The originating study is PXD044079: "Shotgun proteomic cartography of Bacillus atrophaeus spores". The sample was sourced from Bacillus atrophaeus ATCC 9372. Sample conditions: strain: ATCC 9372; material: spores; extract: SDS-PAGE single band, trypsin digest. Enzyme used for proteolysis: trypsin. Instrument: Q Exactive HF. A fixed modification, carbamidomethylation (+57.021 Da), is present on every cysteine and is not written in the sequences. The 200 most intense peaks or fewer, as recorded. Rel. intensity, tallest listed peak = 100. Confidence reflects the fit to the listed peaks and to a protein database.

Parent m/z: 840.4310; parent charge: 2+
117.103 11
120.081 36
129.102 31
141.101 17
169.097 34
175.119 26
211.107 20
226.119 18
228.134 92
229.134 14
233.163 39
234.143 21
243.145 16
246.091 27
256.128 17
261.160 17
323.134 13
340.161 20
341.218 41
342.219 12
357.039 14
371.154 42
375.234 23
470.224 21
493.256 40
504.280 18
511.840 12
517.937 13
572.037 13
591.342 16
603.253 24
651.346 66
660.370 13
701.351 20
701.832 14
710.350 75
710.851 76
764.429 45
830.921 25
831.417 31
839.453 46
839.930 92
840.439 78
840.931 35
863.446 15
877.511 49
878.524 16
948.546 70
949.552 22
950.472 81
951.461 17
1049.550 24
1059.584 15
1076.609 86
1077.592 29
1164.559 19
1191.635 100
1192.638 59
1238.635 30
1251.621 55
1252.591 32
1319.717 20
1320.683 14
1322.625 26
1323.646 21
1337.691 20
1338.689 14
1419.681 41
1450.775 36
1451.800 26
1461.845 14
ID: IFPASDVSEQISTASK
Match confidence: 99%
Modifications: none; Molecular formula: C73H118N18O27; Share of listed intensity explained: 33%; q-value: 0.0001; From protein: Alpha-1,4 glucan phosphorylase (BATR1942_13275, A0ABM5M046); Protein positions: 622-637; Protein's organism: Bacillus atrophaeus; Order taken from the database: I1-F2, E9-I11, S12-A14, S15-K16
Fragment matches:
  950.472 y9
  710.851 y14++ iso1
  710.350 y14++
  1251.621 y12
  371.154 int. PASD
  1419.681 y14
  493.256 y5
  233.163 a2
  120.081 immonium F
  831.417 precursor-H2O++
  129.102 y1-H2O
  1322.625 y13
  1049.550 y10
  470.224 int. PASDV
  234.143 y2
  701.351 y14-H2O++
  1164.559 y11
  256.128 int. PAS
  261.160 b2
  243.145 b2-H2O
  863.446 y8
  701.832 y14-NH3++
Probably mixed in: MNNKDQALIFELSR/2 at m/z 839.93, with y1 175.119, b2 246.091, y3 375.234, b5 603.253, y5 651.346, y6 764.429, y7 877.511, y8 948.546, y9 1076.609, y10 1191.635, y11 1319.717